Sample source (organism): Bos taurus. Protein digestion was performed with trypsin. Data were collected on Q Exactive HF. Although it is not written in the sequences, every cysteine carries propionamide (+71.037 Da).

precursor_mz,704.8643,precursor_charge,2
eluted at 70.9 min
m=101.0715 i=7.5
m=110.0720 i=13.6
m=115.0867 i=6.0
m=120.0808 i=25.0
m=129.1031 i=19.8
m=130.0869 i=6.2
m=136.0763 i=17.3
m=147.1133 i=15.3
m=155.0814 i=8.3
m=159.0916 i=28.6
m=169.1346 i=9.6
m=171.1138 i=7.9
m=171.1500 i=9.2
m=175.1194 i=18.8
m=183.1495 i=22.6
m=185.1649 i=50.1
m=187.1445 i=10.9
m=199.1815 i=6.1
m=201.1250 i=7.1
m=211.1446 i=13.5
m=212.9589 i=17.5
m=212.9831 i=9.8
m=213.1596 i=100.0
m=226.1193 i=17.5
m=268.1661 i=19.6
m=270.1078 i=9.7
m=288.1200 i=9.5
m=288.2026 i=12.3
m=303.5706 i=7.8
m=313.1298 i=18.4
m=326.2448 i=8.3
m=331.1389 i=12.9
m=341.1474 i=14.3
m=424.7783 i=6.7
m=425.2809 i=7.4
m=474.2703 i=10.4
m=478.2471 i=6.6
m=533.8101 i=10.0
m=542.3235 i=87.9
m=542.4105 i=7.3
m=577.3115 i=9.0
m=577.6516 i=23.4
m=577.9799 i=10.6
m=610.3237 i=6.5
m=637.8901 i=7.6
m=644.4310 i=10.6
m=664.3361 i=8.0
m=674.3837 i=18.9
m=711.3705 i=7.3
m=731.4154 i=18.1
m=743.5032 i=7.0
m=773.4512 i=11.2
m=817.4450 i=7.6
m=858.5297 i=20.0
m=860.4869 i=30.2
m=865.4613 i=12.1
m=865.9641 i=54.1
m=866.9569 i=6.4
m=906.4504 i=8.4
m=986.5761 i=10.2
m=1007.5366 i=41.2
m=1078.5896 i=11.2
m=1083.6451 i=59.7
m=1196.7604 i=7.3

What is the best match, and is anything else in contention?
GSWAFSVSLGELR, almost certain

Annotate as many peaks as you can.
1007.5366 y9, 860.4869 y8, 159.0916 imm W, 120.0808 imm F, 674.3837 y6, 175.1194 y1, 313.1298 b3-H2O, 331.1389 b3, 288.2026 y2, 773.4512 y7, 1078.5896 y10, 474.2703 y4
Likely interfering peptide: VIIPQDVGLTILK, charge 2, m/z 704.94; its peaks: 147.1133 y1, 213.1596 b2, 326.2448 b3, 644.4310 y6, 743.5032 y7, 858.5297 y8, 1083.6451 y10